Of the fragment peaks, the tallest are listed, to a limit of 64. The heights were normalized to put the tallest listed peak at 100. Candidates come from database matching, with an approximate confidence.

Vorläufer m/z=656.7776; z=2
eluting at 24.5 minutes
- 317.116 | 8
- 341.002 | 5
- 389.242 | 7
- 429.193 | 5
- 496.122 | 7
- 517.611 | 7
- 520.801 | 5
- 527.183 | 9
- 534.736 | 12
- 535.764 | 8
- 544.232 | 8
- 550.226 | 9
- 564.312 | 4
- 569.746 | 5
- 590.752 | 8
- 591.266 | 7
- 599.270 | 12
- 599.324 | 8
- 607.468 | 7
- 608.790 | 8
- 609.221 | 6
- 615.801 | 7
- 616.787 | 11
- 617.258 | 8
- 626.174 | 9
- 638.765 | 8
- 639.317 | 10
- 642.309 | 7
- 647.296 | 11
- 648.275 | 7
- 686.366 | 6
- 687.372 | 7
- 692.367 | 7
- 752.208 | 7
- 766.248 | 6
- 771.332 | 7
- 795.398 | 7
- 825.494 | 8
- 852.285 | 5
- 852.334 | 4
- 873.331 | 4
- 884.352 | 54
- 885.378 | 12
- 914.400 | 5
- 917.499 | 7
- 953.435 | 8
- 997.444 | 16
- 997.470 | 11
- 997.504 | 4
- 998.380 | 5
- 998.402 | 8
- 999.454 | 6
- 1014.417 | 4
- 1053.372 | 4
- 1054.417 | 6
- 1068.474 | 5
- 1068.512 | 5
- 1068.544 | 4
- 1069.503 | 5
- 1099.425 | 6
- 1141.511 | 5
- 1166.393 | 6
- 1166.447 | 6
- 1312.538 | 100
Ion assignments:
ion	m/z
y3 +ELK	389.242
y6 +DY(+79.97)H	884.352
y7 +I	997.444
y8 +A	1068.474
y8++	534.736
y9++ +E	599.270
b4	429.193
b5 +D	544.232
b8 +Y(+79.97)HE	1053.372
b8++	527.183
b9 +L	1166.447
y9-NH3++	590.752
precursor-NH3++	648.275
int DY(+79.97)H	496.122
Proposed sequence: DEAIDY(+79.97)HELK, probability 0.99
Modifications: phosphorylation on Y6 | Monoisotopic mass: 1311.5384 Da | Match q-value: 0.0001 | Species: Homo sapiens | Precursor neutral mass: 1311.541 Da | Order not fixed by the main ion series: Y6-H7

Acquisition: The analysed material came from Homo sapiens. Sample conditions: strain: HEK293T; material: cell lysate; extract: TiO2 phosphopeptide enrichment. Protein digestion was performed with trypsin.